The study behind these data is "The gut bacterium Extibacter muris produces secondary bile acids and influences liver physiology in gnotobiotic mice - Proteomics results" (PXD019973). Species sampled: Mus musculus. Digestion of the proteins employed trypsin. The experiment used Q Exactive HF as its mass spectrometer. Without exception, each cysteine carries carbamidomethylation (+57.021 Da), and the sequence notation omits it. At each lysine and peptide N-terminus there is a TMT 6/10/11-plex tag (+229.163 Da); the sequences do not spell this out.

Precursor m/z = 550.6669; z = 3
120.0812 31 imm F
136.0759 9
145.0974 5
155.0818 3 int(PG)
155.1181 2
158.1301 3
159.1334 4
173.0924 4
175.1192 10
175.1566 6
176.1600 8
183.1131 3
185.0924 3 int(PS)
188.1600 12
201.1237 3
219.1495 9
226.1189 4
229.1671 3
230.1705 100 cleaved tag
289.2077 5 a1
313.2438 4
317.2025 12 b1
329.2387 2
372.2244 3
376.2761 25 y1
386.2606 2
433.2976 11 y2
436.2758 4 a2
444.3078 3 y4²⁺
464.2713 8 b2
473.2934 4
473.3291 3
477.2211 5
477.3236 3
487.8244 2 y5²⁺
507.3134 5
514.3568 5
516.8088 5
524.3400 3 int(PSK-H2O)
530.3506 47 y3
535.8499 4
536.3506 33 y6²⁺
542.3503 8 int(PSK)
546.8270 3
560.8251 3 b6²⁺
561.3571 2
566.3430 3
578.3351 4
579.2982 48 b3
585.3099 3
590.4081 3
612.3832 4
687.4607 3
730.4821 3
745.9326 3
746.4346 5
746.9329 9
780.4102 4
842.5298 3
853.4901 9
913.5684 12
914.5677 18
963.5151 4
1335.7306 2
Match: SFDPSKPGK
Conf.: almost certain, 99%
PTMs: only the fixed ones
Elemental formula: C67[13C]12H127N14[15N]3O20
Precursor mass error: +1.9 ppm
Explained intensity: 61%
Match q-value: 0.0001
From protein: Serum paraoxonase/arylesterase 1 (Pon1, P52430)
Species: Mus musculus
Measured neutral mass: 1648.979 Da
Stretches of unproven order: none